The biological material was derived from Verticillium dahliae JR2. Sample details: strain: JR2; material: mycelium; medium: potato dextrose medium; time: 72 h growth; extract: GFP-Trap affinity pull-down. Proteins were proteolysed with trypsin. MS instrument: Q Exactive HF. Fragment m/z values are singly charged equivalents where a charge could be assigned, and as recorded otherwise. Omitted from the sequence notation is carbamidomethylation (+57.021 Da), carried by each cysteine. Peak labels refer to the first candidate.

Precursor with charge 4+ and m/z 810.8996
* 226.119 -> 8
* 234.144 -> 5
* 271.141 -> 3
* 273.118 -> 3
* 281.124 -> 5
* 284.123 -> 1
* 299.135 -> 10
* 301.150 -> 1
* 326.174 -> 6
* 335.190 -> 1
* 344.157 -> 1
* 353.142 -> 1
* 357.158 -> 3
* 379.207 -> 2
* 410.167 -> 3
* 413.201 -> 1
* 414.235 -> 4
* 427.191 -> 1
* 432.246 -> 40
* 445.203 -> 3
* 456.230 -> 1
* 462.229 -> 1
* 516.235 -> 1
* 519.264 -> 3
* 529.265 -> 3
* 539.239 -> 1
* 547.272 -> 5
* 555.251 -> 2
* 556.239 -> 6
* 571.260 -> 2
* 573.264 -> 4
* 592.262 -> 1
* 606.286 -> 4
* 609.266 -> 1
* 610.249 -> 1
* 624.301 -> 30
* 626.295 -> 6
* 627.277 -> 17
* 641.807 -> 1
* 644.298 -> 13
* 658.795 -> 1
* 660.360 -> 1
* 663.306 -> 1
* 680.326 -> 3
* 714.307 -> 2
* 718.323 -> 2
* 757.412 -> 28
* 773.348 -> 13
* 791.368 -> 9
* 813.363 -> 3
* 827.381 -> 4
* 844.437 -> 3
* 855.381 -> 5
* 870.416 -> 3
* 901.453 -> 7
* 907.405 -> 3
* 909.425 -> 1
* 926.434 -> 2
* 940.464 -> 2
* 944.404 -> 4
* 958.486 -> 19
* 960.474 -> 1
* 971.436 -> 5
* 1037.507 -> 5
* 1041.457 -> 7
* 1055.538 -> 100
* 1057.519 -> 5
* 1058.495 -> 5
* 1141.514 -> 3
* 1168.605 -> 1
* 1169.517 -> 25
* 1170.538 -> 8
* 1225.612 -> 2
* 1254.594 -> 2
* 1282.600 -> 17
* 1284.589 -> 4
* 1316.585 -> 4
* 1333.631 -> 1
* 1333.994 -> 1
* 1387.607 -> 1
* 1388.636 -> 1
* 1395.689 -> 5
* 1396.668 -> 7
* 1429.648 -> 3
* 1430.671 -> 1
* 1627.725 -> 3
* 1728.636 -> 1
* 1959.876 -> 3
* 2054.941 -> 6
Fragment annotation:
- 226.119: internal PQ
- 234.144: y_2
- 273.118: internal SGQ
- 284.123: b_3-NH3
- 299.135: internal PGGS
- 301.150: b_3
- 335.190: y_3
- 344.157: internal SGQA
- 357.158: internal PQM
- 379.207: y_7++
- 413.201: internal SPLD
- 414.235: y_4-H2O
- 427.191: b_5-H2O
- 432.246: y_4
- 445.203: b_5
- 456.230: internal PQMV
- 519.264: y_11-H2O++
- 529.265: y_5-H2O
- 547.272: y_5
- 555.251: b_6-H2O
- 556.239: b_6-NH3
- 573.264: b_6
- 626.295: b_7-H2O
- 627.277: b_7-NH3
- 644.298: b_7
- 660.360: y_6
- 718.323: internal PQMVFD
- 757.412: y_7
- 773.348: b_8-H2O
- 791.368: b_8
- 844.437: y_8
- 870.416: b_9-H2O
- 901.453: y_9
- 907.405: b_16-H2O++
- 940.464: y_10-H2O
- 958.486: y_10
- 971.436: b_17-H2O++
- 1037.507: y_11-H2O
- 1055.538: y_11
- 1168.605: y_12
- 1225.612: y_22++
- 1282.600: b_24-NH3++
- 1396.668: b_26-NH3++
- 1627.725: b_15-H2O
- 1959.876: b_17
- 2054.941: b_18-H2O
What it could be:
1. QATSGQAFPQMVFDHWQILPGGSPLDPTSK, probability 99%
Chemical formula: C146H218N38O44S
Calculated monoisotopic mass: 3239.5710 Da
Intensity explained: 69%
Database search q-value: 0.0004
Protein: Elongation factor 2 (BJF96_g2398, A0A2J8CTE7)
Protein positions: 787-816
Taxon: Verticillium dahliae
Neutral mass: 3239.569 Da
Residues the ladder does not order: Q1-T3, S4-G5, P9-Q17, S29-K30